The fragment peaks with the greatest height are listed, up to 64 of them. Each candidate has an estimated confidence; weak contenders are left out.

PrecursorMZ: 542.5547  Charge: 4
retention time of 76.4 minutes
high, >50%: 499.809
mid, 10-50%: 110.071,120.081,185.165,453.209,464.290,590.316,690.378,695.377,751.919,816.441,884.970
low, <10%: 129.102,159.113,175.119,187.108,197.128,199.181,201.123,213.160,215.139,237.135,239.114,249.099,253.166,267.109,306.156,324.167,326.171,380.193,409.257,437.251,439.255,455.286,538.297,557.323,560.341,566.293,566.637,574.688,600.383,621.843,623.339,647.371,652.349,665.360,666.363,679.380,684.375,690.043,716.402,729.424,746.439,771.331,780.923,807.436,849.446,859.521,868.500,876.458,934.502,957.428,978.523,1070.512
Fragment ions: [(600.383, "y5"), (729.424, "y6"), (499.809, "y8++"), (557.323, "y9++"), (621.843, "y10++"), (695.377, "y11++"), (751.919, "y12++"), (816.441, "y13++"), (884.970, "y14++"), (590.316, "y14+++"), (934.502, "y15++"), (623.339, "y15+++"), (652.349, "y16+++"), (690.043, "y17+++"), (213.160, "b2"), (665.360, "b6"), (868.500, "y7-NH3"), (807.436, "y13-H2O++"), (876.458, "y14-NH3++"), (185.165, "a2"), (538.297, "parent-NH3++++"), (159.113, "int. SV-CO"), (187.108, "int. SV"), (201.123, "int. LS"), (237.135, "int. VH"), (239.114, "int. HE-CO"), (249.099, "int. HE-H2O"), (267.109, "int. HE"), (306.156, "int. SVH-H2O"), (324.167, "int. SVH"), (380.193, "int. HEI"), (437.251, "int. LSVH"), (453.209, "int. SVHE"), (110.071, "immonium H"), (120.081, "immonium F"), (690.378, "y17+++ 13C")]
Rank 1: VLSVHEIFEDIREQILRA
Assignment confidence: confident, 99%
Other candidates: none in contention
Mods: none
Elemental formula: C97H159N27O29
Theoretical neutral mass: 2166.1797 Da
Mass error: +4.6 ppm
Cleavages seen: 12 of 17
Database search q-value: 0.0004
Measured neutral mass: 2166.190 Da
Order not fixed by the main ion series: I11-R12, Q14-A18

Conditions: The digest was prepared with trypsin. Instrument: Orbitrap Exploris 480; fragmentation: HCD.